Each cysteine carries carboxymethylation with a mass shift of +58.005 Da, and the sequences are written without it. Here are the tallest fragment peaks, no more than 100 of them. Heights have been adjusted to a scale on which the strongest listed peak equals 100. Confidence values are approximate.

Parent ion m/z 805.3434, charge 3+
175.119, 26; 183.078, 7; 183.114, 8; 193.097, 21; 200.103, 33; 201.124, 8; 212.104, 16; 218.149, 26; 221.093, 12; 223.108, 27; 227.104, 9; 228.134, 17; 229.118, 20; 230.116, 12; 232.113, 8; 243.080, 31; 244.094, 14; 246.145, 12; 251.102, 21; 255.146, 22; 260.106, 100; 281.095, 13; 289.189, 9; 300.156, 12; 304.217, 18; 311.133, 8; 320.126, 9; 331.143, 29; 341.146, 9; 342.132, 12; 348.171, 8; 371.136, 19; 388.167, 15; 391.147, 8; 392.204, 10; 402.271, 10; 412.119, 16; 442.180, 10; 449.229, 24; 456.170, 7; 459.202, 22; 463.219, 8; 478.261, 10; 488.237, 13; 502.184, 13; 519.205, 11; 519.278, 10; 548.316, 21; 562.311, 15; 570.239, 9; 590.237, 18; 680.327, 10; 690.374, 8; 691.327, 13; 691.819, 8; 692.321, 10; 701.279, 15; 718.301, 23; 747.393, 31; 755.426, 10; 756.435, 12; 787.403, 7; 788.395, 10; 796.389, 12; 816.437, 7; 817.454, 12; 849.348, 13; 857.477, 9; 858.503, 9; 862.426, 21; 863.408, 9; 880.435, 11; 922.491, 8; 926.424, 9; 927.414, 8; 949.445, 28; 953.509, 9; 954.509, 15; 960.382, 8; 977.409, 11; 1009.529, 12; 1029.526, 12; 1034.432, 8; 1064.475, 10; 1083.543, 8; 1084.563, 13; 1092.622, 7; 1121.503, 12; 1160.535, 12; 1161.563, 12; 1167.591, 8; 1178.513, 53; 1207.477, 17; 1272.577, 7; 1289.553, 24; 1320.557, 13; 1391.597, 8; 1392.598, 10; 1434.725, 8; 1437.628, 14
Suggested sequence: MQAQMQMQMQGGDSDGGALGHHV
Probability: 0.99
Modified residues: none
Calculated monoisotopic mass: 2413.0032 Da
Cleavages seen: 18 of 22
Measured neutral mass: 2413.008 Da
Order not shown by the fragments: M1-Q2, M9-Q10, G17-A18, H22-V23
Identified fragments:
a2: 232.113
b2-NH3: 243.080
y2: 255.146
b2: 260.106
b3: 331.143
internal QMQ: 388.167
internal MQM: 391.147
y3: 392.204
b4-NH3: 442.180
y4: 449.229
b4: 459.202
internal QMQM: 519.205
y5: 562.311
b5: 590.237
y7: 690.374
b6-NH3: 701.279
b6: 718.301
y8: 747.393
b7: 849.348
y9: 862.426
y10: 949.445
b8-NH3: 960.382
b8: 977.409
y11: 1064.475
y12: 1121.503
y13: 1178.513
y14-NH3: 1289.553
y15: 1437.628

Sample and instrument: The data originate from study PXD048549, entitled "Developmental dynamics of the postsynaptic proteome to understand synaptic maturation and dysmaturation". Species in the dataset: Callithrix jacchus and Mus musculus. Sample details: health: normal; time: adult; extract: postsynaptic density fraction. Proteolysis: trypsin. Instrument: Q Exactive HF-X, HCD.